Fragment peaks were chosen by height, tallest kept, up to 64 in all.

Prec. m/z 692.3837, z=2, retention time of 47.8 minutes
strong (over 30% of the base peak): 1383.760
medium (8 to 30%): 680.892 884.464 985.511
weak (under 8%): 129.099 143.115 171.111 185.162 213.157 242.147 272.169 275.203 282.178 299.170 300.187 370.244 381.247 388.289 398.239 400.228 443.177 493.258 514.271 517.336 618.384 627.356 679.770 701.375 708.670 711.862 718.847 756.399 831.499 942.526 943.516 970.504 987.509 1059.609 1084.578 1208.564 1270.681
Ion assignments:
- precursor, 1383.760
- y8, 985.511
- y7, 884.464
- y6, 756.399
- a2, 185.162
- y2, 272.169
- y5, 627.356
- b2, 213.157
- y4, 514.271
- y9, 1084.578
- b3, 300.187
- b3-H2O, 282.178
- b4-H2O, 381.247
- y11, 1270.681
- y3, 400.228
- y8^2, 493.258
Ranking:
* IVSVTQEINQPR (prob. 0.99)
Explained intensity: 72%; Backbone bonds with an ion: 10 of 11; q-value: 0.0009; From protein: Electron transfer flavoprotein subunit beta (CPM_1873, A0A1N5WPW0); Location: 174-185; Taxon: Cuniculiplasma divulgatum

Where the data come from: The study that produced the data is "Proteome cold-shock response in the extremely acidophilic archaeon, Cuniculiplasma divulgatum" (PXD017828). Biological source: Cuniculiplasma divulgatum. Digestion was done with trypsin.